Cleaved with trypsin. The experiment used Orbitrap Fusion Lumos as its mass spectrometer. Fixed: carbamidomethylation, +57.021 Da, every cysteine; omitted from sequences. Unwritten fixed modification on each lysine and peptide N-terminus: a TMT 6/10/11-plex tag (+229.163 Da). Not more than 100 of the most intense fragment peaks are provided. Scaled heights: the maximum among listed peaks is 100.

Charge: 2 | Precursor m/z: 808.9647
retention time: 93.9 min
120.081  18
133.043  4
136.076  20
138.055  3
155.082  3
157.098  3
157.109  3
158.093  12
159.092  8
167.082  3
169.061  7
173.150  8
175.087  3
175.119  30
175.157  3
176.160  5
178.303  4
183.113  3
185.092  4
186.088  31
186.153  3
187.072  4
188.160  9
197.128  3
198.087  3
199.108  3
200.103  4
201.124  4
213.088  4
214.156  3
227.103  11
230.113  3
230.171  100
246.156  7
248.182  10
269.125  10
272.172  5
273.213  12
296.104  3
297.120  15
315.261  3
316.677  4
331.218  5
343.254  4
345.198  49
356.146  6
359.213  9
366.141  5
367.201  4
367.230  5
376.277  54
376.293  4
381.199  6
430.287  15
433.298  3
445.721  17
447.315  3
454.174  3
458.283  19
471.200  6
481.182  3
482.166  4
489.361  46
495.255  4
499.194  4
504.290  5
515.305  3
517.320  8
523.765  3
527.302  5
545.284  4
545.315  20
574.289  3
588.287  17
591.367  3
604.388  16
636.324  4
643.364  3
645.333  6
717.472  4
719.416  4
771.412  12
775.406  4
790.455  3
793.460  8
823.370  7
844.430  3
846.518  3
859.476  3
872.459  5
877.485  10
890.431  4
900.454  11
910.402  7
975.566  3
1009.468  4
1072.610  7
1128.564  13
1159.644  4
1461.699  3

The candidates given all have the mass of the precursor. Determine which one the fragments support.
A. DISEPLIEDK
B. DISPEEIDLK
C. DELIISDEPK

The answer is B. Matched b and y fragment ions: 8 for A, 14 for B and 2 for C.

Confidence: very high, 99%
Interpreted peaks: 376.28: y1, 489.36: y2, 604.39: y3, 717.47: y4, 846.52: y5, 975.57: y6, 1072.61: y7, 1159.64: y8, 345.20: b1, 458.28: b2, 545.32: b3, 771.41: b5, 900.45: b6, 1128.56: b8, 527.30: b3-H2O, 430.29: a2, 517.32: a3, 872.46: a6, 356.15: PEE internal, 230.17: cleaved tag